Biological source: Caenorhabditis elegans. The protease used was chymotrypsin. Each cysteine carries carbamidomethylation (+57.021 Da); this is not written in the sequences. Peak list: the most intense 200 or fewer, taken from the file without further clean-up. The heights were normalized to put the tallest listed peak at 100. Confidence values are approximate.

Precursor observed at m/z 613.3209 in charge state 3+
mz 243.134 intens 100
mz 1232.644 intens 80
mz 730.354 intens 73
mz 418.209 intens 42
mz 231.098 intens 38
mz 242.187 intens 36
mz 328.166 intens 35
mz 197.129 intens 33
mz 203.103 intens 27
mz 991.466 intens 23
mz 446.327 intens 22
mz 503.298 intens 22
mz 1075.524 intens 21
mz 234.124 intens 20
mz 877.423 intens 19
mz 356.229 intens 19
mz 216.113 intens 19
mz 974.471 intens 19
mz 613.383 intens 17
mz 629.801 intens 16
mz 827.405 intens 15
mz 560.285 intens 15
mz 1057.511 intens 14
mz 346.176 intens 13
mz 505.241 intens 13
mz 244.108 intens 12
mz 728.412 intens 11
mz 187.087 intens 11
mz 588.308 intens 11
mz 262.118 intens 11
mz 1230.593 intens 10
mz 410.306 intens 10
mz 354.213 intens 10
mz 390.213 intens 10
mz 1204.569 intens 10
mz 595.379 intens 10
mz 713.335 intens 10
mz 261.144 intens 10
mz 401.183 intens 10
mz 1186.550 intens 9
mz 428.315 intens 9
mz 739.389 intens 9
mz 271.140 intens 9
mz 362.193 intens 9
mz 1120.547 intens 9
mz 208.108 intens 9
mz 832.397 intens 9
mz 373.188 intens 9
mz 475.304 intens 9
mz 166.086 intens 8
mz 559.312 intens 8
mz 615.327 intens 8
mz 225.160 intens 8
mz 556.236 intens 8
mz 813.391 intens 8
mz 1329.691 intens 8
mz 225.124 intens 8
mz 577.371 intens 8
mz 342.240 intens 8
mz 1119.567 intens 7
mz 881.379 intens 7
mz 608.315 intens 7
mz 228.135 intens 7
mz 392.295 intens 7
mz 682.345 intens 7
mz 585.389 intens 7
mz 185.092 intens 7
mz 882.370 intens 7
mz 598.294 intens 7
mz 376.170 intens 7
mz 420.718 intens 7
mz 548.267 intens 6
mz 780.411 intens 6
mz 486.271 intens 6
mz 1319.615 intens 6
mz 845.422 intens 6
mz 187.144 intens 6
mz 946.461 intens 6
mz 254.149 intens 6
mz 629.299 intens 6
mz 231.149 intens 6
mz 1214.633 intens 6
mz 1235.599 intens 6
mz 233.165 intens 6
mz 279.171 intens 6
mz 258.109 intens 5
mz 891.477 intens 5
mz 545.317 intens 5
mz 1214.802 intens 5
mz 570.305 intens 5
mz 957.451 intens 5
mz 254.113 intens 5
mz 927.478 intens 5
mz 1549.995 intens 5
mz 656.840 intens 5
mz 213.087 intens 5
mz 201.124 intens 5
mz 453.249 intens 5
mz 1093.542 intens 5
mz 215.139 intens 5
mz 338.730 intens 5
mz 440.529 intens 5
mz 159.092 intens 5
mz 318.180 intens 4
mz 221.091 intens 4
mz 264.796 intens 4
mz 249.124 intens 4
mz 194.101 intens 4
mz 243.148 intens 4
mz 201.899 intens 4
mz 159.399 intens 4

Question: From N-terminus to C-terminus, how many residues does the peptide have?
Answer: It has 16 residues.

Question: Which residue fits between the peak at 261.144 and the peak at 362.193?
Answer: That is a gap of 101.049, so it matches threonine (T) (residue mass 101.048).

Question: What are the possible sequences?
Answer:
1. IKNFPGAKNFDPFTEL	0.99

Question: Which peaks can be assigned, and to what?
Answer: 261.144: y2 +EL; 362.193: y3 +T; 242.187: b2 +IK; 356.229: b3 +N; 503.298: b4 +F; 728.412: b7 +PGA; 559.312: b10++ +KNF; 1232.644: b11 +D; 1329.691: b12 +P; 243.134: y2-H2O; 588.308: y5-H2O; 225.160: b2-NH3; 486.271: b4-NH3; 243.148: b4-H2O++; 1214.633: b11-H2O; 608.315: b11-NH3++; 656.840: b12-NH3++; 780.411: b14-H2O++; 845.422: b15-NH3++; 475.304: a4; 328.166: PFT-H2O internal; 346.176: PFT internal; 354.213: PGAK internal; 373.188: FPGA internal; 390.213: KNF internal; 505.241: KNFD internal; 615.327: PGAKNF internal

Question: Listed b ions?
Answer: b2, b3, b4, b7, b10, b11 and b12.

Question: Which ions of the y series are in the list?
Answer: y2 and y3.

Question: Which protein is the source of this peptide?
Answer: Glutamate dehydrogenase (gdh-1, Q23621), residues 336 to 351.

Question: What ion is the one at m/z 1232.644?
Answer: The signal at m/z 1232.644 is annotated b11: the first 11 residues (IKNFPGAKNFD), charge 1+.